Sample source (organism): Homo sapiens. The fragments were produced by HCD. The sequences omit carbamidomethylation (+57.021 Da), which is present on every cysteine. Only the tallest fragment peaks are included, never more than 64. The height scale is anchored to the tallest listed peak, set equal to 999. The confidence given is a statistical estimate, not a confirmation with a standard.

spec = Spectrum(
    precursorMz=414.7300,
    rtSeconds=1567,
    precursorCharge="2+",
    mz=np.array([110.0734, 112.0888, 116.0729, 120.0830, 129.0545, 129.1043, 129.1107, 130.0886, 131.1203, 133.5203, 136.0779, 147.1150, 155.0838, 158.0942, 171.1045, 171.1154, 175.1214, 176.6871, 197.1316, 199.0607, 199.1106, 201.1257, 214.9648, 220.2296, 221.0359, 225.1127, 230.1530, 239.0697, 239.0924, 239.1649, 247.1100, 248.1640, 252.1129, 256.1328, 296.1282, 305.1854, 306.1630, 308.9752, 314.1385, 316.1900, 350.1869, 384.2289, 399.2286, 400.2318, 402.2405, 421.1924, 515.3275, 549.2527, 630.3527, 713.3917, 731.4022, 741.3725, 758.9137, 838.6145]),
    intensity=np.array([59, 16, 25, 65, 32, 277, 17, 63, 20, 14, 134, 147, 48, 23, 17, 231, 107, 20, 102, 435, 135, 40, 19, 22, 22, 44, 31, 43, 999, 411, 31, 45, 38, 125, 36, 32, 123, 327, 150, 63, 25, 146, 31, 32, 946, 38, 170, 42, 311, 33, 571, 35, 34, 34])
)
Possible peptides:
  PTDIPGTK	firm, 99%
Theoretical neutral mass: 827.4389 Da
Mass error: +7.9 ppm
Bond coverage: 7 of 7
Precursor neutral mass: 827.445 Da
Peak assignments: 147.1150 -> y1, 248.1640 -> y2, 305.1854 -> y3, 402.2405 -> y4, 515.3275 -> y5, 630.3527 -> y6, 731.4022 -> y7, 199.1106 -> b2, 314.1385 -> b3, 129.1043 -> y1-H2O, 130.0886 -> y1-NH3, 230.1530 -> y2-H2O, 384.2289 -> y4-H2O, 713.3917 -> y7-H2O, 296.1282 -> b3-H2O, 171.1154 -> a2, 155.0838 -> PG internal, 256.1328 -> PGT internal